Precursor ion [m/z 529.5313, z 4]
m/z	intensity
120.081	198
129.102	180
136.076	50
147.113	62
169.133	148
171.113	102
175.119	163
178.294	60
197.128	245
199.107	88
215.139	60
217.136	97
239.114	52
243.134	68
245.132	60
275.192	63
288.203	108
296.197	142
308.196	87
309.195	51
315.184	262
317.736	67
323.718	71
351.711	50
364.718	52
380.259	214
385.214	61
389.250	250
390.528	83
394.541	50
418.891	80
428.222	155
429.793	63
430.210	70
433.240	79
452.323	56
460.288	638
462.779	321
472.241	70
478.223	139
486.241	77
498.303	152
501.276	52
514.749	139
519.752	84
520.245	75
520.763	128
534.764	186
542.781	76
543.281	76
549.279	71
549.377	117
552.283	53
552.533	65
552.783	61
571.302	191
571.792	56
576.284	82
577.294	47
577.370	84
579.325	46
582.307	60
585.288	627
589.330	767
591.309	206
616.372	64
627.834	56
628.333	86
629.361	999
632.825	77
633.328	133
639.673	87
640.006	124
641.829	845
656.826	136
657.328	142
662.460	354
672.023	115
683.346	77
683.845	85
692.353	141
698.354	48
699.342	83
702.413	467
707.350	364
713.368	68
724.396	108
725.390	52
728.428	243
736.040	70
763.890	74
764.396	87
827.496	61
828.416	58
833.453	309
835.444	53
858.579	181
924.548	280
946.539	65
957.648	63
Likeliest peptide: TPSFNDRTHLLMLEATIR 99%
Molecular formula: C92H151N27O28S
Monoisotopic mass: 2114.0943 Da
Error: +0.9 ppm
Bond coverage: 10 of 17
From protein: Steroid 17-alpha-hydroxylase/17,20 lyase (Cyp17a1, P27786)
Location: 340-357
Precursor neutral mass: 2114.096 Da
Residues the ladder does not order: S3-L10
Peak assignments:
ion	m/z
y1	175.119
y2	288.203
y3	389.250
y4	460.288
y5	589.330
y6	702.413
y6++	351.711
y7	833.453
y8	946.539
y16+++	639.673
y17+++	672.023
b2	199.107
b10++	585.288
b10+++	390.528
b11++	641.829
b11+++	428.222
b12++	707.350
b13++	763.890
b14++	828.416
b11-H2O++	632.825
a2	171.113
TI-H2O internal	197.128
TI internal	215.139
LM-CO internal	217.136
TH internal	239.114
LE internal	243.134
LM internal	245.132
immonium F	120.081
y16+++ isotope	640.006
b13++ isotope	764.396

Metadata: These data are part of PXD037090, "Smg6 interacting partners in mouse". In terms of species, the sample is from Mus musculus. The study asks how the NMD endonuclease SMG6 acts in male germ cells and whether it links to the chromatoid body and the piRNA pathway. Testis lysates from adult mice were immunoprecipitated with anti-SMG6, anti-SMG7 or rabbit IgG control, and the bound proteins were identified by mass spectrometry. Sample details: material: chromatoid body from testis; genotype: Smg6 germ-cell conditional knockout (Ngn3-Cre); extract: DDX4 immunoprecipitation (chromatoid body isolation). Proteins were cut into peptides with trypsin. Fragment spectra were generated by HCD and measured on LTQ Orbitrap Elite.